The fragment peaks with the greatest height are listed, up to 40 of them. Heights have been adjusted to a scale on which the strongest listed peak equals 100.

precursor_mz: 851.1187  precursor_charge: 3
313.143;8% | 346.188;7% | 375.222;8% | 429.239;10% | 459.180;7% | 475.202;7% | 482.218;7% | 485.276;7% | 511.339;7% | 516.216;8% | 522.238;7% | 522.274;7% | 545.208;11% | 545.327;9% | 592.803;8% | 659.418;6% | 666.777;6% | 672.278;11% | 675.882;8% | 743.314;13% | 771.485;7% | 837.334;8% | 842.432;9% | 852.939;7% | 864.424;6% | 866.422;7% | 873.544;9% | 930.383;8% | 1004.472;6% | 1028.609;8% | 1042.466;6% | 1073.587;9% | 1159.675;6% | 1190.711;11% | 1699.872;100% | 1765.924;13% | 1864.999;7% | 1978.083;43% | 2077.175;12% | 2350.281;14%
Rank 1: AMGSQVLVDC(cam)STLTSKC(cam)LLLKAR (60%)
Neutral mass: 2550.334 Da
Annotated peaks: 1978.083 (y17) | 1765.924 (y15) | 2077.175 (y18) | 873.544 (y7) | 475.202 (b5) | 1864.999 (y16)

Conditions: Taxon: Mus musculus. Sample details: material: sperm from caudal epididymis; time: 8 weeks old; multiplexed genotypes: Tmem232 knockout and wild type. Digest: trypsin. Spectra were acquired on timsTOF Pro. The software merged each recognised isotope cluster into one peak at charge 1.